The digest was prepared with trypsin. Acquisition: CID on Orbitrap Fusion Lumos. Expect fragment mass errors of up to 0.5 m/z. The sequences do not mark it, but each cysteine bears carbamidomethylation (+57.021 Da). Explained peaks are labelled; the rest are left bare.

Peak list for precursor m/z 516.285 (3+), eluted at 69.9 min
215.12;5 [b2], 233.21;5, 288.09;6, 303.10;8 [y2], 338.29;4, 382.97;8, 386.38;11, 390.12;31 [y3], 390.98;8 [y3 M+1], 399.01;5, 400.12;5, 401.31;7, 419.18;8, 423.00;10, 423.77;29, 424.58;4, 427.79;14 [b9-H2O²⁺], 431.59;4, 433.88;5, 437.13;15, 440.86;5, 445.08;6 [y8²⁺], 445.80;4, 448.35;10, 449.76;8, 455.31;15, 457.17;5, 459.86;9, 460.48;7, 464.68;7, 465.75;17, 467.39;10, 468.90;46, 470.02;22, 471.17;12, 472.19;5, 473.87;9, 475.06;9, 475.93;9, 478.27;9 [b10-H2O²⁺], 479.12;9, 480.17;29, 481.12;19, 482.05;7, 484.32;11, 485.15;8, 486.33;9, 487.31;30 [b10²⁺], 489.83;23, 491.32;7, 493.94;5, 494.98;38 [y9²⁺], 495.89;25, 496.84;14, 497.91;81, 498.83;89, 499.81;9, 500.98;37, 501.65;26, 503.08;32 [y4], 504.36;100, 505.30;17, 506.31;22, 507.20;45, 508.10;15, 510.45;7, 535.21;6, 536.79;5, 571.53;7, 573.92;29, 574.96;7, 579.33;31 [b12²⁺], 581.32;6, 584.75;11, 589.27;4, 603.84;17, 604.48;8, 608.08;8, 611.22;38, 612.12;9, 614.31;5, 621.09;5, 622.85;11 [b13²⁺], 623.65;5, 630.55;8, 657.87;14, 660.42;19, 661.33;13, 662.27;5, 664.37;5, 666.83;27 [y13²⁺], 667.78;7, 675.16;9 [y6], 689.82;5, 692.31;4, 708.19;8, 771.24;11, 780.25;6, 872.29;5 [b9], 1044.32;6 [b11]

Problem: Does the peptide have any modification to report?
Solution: Nope.

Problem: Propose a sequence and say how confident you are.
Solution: LTTGDAVTLTALSQR, almost certain

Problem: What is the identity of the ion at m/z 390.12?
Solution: The peak at m/z 390.12 is y3: the last 3 residues (SQR), charge 1+.

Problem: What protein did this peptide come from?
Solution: Cilia- and flagella-associated protein 52 (PIBRA_LOCUS979, A0A9P0SLT3, Pieris brassicae), residues 148 to 162.

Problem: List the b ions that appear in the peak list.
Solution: b2, b9, b10, b11, b12 and b13.